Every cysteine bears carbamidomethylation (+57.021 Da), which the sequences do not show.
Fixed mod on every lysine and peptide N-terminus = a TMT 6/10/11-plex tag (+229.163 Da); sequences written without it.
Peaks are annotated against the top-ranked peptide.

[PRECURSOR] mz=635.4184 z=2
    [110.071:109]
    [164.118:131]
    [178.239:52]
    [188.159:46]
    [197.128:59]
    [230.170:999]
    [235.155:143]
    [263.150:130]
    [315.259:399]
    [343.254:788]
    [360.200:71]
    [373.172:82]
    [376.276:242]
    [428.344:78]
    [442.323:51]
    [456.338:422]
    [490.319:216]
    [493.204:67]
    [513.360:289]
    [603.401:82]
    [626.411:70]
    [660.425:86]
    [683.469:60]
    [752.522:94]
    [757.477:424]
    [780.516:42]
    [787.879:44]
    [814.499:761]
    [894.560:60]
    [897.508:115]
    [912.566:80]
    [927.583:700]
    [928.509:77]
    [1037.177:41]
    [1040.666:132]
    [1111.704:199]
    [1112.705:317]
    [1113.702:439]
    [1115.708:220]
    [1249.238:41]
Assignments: y1 = 376.28, y2 = 490.32, y3 = 603.40, y4 = 660.43, y5 = 757.48, y6 = 814.50, y7 = 927.58, b1 = 343.25, b2 = 456.34, b3 = 513.36, b6 = 780.52, b7 = 894.56, a1 = 315.26, a2 = 428.34, a6 = 752.52, parent-H2O²⁺ = 626.41, intact tag = 230.17
Proposed peptide: ILGPGLNK
Probability correct: 99%
Chemical formula: C53[13C]8H106N12[15N]2O14; Monoisotopic mass: 1268.8222 Da; Bond coverage: 7 of 7; Protein's organism: Felis catus; Precursor neutral mass: 1268.822 Da; Residues whose order the peaks leave open: none

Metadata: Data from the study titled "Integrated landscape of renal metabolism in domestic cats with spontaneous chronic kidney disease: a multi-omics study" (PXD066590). The sample material stems from Felis catus. Sample details: material: kidney medulla. The peptides result from digestion with trypsin. Mass spectrometer: Orbitrap Fusion Lumos.